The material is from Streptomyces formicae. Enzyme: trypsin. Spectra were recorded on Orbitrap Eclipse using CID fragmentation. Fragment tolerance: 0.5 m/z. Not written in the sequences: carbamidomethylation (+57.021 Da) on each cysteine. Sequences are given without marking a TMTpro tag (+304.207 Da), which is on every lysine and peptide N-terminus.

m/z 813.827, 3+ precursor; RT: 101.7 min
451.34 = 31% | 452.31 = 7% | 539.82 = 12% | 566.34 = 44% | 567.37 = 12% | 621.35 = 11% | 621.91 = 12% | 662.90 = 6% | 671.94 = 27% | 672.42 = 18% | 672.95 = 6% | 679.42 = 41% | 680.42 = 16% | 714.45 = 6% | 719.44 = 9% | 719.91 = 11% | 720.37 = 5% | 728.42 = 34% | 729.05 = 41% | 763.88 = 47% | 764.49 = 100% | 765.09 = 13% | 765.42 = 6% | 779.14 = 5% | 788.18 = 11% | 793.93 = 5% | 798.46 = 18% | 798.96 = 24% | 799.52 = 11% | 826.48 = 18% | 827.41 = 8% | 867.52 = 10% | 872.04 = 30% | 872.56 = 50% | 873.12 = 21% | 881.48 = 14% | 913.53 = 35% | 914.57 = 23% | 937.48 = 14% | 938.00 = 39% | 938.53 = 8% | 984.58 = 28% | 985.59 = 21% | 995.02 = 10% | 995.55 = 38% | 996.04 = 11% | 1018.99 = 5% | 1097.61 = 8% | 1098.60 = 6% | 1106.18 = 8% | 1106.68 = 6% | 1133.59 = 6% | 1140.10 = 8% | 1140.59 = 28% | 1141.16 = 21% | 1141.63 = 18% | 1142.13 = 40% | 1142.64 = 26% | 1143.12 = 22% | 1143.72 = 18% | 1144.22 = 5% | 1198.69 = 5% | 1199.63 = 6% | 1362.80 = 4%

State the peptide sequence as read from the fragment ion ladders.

The precursor ion at m/z 813.827 carries charge 3+, so its neutral mass is 2438.459 Da.

y ladder, read from the C-terminal end, beginning with water plus a proton (19.018):
y1 451.34: +432.32 = K(+304.21)
y2 566.34: +115.00 = D
y3 679.42: +113.08 = L/I
y4 826.48: +147.06 = F
y5 913.53: +87.05 = S
y6 984.58: +71.05 = A
y7 1097.61: +113.03 = L/I
y8 1198.69: +101.08 = T
The gap from the last y ion to the whole peptide (MH+) is 1240.78, which corresponds to an unread stretch

What the steps support is {1240.78}TLASFLDK; they leave the rest open. Each L may be isoleucine.

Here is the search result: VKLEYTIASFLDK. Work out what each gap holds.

The gap of 1240.78 is [TMTpro]-VK[TMTpro]LEY, calculated 1240.768.
Its calculated mass is 2438.461 Da, and the precursor gives 2438.459.

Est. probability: 0.99
Matched peaks: 451.34 y1; 452.31 y1 isotope; 539.82 b4²⁺; 566.34 y2; 567.37 y2 isotope; 621.35 b5²⁺; 662.90 b6-H2O²⁺; 671.94 b6²⁺; 679.42 y3; 680.42 y3 isotope; 719.44 b7-H2O²⁺; 728.42 b7²⁺; 763.88 b8²⁺; 798.46 b9-H2O²⁺; 826.48 y4; 827.41 y4 isotope; 872.04 b10-H2O²⁺; 881.48 b10²⁺; 913.53 y5; 914.57 y5 isotope; 938.00 b11²⁺; 984.58 y6; 985.59 y6 isotope; 995.55 b12²⁺; 1097.61 y7; 1098.60 y7 isotope; 1198.69 y8